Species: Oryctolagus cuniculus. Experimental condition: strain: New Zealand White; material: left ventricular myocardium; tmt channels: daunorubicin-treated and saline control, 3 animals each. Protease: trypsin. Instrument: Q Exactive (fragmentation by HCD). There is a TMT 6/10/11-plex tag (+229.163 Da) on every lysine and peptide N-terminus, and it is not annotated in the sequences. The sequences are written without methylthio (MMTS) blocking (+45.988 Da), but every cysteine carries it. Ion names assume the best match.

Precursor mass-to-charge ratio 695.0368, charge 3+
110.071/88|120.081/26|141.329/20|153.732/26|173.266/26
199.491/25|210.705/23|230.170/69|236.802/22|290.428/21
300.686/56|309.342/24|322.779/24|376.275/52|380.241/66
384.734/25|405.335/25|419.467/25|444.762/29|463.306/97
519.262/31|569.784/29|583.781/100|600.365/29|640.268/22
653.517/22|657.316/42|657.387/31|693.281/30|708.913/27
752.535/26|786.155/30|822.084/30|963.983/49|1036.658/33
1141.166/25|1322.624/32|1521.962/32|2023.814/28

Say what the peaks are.
ion	m/z
b6^2	583.781
y2	463.306
H immonium	110.071
whole tag	230.170
b3^2	380.241
y3^2	300.686
y1	376.275
b7^2	657.316
b5^2	519.262
y4	657.387
y3	600.365
b4^2	444.762
F immonium	120.081

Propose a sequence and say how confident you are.
  KGDECEFLGHSK (confident, 99%)

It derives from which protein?
Elongation factor Tu, mitochondrial (TUFM, A0A5F9CQB4), residues 287 to 298.

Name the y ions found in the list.
y1, y2, y3 and y4.

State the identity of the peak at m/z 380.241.
m/z 380.241 is identified as b3^2, representing the first 3 residues (KGD), charge 2+.

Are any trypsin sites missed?
The sequence shows 1: after K1.